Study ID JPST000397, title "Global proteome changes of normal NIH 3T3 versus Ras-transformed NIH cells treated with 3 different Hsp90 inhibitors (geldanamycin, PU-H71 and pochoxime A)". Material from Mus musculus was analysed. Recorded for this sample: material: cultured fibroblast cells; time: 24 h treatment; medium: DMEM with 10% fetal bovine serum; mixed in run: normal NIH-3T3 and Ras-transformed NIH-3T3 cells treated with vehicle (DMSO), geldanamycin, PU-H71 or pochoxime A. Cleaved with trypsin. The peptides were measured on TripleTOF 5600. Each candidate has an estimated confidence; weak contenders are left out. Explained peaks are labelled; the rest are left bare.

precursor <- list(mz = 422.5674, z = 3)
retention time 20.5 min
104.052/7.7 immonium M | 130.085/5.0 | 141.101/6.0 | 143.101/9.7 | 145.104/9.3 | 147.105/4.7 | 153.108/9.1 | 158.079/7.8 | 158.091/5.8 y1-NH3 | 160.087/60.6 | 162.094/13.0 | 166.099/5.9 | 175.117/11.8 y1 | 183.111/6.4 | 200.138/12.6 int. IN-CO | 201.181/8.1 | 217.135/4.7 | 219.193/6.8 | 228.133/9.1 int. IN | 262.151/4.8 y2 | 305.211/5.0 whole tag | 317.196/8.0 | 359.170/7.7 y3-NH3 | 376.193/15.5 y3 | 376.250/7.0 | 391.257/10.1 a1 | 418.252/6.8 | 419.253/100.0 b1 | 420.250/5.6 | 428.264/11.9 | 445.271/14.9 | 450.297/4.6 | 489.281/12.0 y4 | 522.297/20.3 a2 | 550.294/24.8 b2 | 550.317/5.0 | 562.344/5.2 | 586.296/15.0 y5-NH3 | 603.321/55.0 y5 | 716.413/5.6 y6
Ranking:
1. [+304.2054]-NMININSR 0.99
Modified residues: an iTRAQ 8-plex tag on the N-terminus
Formula: C45[13C]7H92N17[15N]O16S
Monoisotopic mass: 1264.6865 Da
Error: -4.8 ppm
Cleavages seen: 7 of 7
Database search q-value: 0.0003
Protein: Arginine--tRNA ligase, cytoplasmic (Rars1, Q9D0I9)
Species: Mus musculus
Precursor neutral mass: 1264.680 Da
Residues the ladder does not order: none